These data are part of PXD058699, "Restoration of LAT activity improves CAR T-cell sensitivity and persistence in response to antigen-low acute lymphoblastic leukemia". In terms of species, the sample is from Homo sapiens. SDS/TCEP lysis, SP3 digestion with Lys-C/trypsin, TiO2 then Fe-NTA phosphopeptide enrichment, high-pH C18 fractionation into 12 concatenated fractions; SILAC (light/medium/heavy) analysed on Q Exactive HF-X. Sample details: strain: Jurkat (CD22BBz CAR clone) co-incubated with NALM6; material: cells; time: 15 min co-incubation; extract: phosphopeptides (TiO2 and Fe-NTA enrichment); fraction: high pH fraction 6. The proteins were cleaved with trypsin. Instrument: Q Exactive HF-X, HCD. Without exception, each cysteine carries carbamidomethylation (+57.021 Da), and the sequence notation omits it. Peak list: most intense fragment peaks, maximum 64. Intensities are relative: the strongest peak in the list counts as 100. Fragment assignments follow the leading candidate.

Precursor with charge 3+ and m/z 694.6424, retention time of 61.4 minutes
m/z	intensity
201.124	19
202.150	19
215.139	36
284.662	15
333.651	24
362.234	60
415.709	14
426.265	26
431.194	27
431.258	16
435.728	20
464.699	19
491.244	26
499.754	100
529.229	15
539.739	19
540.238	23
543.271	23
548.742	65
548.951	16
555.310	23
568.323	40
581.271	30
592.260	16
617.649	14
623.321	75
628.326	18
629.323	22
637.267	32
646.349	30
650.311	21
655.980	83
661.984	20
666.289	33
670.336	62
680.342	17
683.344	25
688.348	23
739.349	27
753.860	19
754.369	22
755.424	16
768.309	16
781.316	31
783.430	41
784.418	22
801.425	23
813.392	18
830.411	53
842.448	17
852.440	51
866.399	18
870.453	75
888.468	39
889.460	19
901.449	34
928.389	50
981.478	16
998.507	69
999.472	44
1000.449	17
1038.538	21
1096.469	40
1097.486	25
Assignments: [(362.23, "y_3"), (529.23, "y_4"), (666.29, "y_5"), (333.65, "y_5²⁺"), (781.32, "y_6"), (928.39, "y_7"), (464.70, "y_7²⁺"), (1096.47, "y_9"), (548.74, "y_9²⁺"), (592.26, "y_10²⁺"), (431.26, "y_4-H3PO4"), (568.32, "y_5-H3PO4"), (284.66, "y_5-H3PO4²⁺"), (683.34, "y_6-H3PO4"), (830.41, "y_7-H3PO4"), (415.71, "y_7-H3PO4²⁺"), (901.45, "y_8-H3PO4"), (998.51, "y_9-H3PO4"), (499.75, "y_9-H3PO4²⁺"), (539.74, "y_9-H2O²⁺"), (540.24, "y_9-NH3²⁺"), (543.27, "y_10-H3PO4²⁺"), (688.35, "b_6-H3PO4"), (768.31, "b_6-H2O"), (801.43, "b_7-H3PO4"), (888.47, "b_8-H3PO4"), (215.14, "a_2"), (661.98, "prec-H3PO4³⁺"), (201.12, "int. LS"), (431.19, "int. PAFD")]
Ranked matches:
  ELS(+79.97)K(+4.03)EDLSPAFDHS(+79.97)PNK(+4.03)	very strong
Formula: C83H122[2H]8N22O36P2
Precursor mass error: +2.8 ppm
Explained intensity: 50%
Backbone bonds with an ion: 7 of 16
Source protein: Tyrosine-protein phosphatase non-receptor type 2 (PTPN2, P17706)
Position in protein: 291-307
Protein's organism: Homo sapiens